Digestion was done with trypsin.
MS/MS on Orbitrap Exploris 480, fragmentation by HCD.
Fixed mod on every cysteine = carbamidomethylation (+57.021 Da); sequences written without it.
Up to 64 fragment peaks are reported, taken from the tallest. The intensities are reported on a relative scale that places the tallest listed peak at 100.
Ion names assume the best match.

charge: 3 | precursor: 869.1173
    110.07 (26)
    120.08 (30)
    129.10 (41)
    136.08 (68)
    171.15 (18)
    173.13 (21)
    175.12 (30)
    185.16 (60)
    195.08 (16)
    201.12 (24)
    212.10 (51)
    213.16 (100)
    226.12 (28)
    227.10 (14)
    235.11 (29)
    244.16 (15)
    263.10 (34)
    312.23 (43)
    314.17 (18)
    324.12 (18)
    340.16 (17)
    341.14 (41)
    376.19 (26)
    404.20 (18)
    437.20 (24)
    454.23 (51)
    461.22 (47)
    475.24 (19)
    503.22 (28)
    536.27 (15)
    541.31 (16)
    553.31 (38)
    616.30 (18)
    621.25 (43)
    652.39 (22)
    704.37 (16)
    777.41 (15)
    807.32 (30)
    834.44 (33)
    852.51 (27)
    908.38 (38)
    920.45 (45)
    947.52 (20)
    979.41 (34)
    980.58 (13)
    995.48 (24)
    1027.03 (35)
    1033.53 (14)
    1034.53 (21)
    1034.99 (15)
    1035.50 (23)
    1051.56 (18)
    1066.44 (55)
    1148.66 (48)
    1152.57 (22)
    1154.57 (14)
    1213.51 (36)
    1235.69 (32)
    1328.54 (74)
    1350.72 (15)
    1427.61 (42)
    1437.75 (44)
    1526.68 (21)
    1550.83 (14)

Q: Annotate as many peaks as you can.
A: 175.12 y1; 652.39 y5; 852.51 y7; 1148.66 y10; 1235.69 y11; 1350.72 y12; 1437.75 y13; 1550.83 y14; 1027.03 y18(2+); 212.10 b2; 341.14 b3; 454.23 b4; 553.31 b5; 195.08 b2-NH3; 324.12 b3-NH3; 437.20 b4-NH3; 536.27 b5-NH3; 340.16 int(PQN); 110.07 imm H; 136.08 imm Y

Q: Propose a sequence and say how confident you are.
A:
1. NPELVPQNYISDSPAQSIVQHLR, probability 0.99
Likely interfering peptide: LVVVDFSATWCGPCK [z=2] - 213.16 b2; 312.23 b3; 404.20 y3; 461.22 y4; 621.25 y5; 908.38 y7; 979.41 y8; 1066.44 y9; 1213.51 y10; 1328.54 y11; 1427.61 y12; 1526.68 y13